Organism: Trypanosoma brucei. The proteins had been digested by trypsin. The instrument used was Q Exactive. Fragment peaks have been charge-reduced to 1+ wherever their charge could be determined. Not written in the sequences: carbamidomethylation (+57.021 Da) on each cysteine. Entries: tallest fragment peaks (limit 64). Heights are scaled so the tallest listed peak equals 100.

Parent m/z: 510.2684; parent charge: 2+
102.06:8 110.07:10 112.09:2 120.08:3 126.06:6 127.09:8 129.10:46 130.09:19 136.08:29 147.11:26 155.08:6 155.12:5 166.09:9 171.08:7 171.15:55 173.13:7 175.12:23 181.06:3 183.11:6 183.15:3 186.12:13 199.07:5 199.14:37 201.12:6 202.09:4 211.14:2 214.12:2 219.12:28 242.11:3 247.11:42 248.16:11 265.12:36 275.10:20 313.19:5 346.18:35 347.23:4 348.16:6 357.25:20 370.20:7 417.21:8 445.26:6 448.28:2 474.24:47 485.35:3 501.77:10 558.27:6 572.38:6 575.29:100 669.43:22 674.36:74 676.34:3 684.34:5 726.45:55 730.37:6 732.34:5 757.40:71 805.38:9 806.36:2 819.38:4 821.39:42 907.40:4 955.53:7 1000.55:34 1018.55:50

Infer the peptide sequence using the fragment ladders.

Precursor: m/z 510.2684; charge: 2+; neutral mass: 1018.522 Da.

y series | from C-terminus | start H2O + H+ (19.018):
y1 175.12: +156.10 = R
y ion 474.24: +299.12 = a gap that this step does not resolve
y ion 575.29: +101.05 = T
y ion 674.36: +99.07 = V
y ion 821.39: +147.03 = M(+15.99)
Remaining mass between the last y ion and MH+: 198.14 = a mass that would fit V + V

b series (read from the N-terminus; start 1.007, a proton):
b2 199.14: +198.13 = a mass that would fit V + V
b3 346.18: +147.04 = M(+15.99)

Result: [gap 198.13]M(ox)VT[gap 299.12]R, incomplete where a mass is shown.

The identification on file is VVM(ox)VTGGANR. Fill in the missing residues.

VV accounts for the 198.13 gap (calc. 198.137).
GGAN accounts for the 299.12 gap (calc. 299.123).
The whole peptide comes to 1018.523 Da, against 1018.522 measured.

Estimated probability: 99%
Peaks accounted for: 575.29 [y6], 674.36 [y7], 757.40 [y8-CH4SO], 171.15 [a2], 474.24 [y5], 821.39 [y8], 199.14 [b2], 346.18 [b3], 175.12 [y1], 558.27 [y6-NH3], 348.16 [int(M(ox)VT)], 112.09 [imm. R-NH3]